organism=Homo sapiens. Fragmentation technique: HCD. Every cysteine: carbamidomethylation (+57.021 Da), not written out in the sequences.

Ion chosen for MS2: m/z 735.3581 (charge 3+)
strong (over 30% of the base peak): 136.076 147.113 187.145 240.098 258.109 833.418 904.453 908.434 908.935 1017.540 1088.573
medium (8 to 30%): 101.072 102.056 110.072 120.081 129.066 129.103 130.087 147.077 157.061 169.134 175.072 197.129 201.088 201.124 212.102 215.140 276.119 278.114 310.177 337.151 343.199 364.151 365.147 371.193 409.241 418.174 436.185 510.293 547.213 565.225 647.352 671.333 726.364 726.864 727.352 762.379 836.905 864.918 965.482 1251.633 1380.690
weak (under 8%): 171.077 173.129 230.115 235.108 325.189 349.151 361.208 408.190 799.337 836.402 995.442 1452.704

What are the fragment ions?
102.056 imm E | 110.072 imm H | 129.103 y1-H2O | 130.087 y1-NH3 | 136.076 imm Y | 147.077 a2 | 147.113 y1 | 157.061 b2-H2O | 173.129 internal-IS-CO | 175.072 b2 | 187.145 internal-TI-CO | 197.129 internal-TI-H2O | 201.088 internal-AE | 201.124 internal-IS | 215.140 internal-TI | 235.108 internal-YA | 258.109 b3-H2O | 276.119 b3 | 278.114 internal-GGY | 310.177 y2 | 349.151 internal-GGYA | 364.151 internal-YAE | 365.147 internal-SGGY | 371.193 b4-H2O | 409.241 y3 | 510.293 y4 | 647.352 y5 | 726.364 y13²⁺ | 726.864 y13²⁺ isotope | 762.379 y6 | 833.418 y7 | 836.402 y15²⁺ | 836.905 y15²⁺ isotope | 864.918 y16²⁺ | 904.453 y8 | 908.434 y17²⁺ | 908.935 y17²⁺ isotope | 1017.540 y9 | 1088.573 y10 | 1251.633 y11 | 1380.690 y12

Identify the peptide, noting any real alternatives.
{"SSTISGGYAEYALAADHTVYK": 0.99}

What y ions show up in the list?
y1, y2, y3, y4, y5, y6, y7, y8, y9, y10, y11, y12, y13, y15, y16 and y17.

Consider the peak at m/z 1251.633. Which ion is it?
At m/z 1251.633 the ion is y11, which denotes the last 11 residues (YALAADHTVYK), charge 1+.

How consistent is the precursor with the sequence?
A theoretical m/z of 735.3551 puts the error at +4.1 ppm.

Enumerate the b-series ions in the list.
b2 and b3.